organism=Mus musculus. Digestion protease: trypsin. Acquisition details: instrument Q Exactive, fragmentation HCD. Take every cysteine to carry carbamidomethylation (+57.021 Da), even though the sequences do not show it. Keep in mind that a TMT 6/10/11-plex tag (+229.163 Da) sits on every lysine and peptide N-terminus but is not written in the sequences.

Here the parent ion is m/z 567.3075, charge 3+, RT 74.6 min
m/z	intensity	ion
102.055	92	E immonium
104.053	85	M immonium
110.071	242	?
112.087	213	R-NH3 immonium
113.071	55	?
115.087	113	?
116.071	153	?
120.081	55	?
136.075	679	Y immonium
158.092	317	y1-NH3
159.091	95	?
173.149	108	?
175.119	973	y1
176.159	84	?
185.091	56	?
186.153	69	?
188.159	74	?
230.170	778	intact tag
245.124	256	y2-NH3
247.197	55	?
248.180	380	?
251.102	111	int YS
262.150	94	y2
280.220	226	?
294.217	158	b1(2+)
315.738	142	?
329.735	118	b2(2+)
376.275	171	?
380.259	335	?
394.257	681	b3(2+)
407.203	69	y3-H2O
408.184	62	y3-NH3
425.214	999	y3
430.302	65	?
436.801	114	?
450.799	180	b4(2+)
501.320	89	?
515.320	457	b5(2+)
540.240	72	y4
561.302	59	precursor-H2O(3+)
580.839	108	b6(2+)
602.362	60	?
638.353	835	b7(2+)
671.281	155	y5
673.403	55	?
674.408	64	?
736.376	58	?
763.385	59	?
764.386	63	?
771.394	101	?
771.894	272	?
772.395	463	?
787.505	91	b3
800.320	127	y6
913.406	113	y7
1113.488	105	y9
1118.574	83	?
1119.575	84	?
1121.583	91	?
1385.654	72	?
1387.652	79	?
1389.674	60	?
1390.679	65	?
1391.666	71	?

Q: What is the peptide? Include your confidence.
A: KAEIEMDYSR
Confidence in the match: 99%
Not ruled out: none found

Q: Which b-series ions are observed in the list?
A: b1, b2, b3, b4, b5, b6 and b7.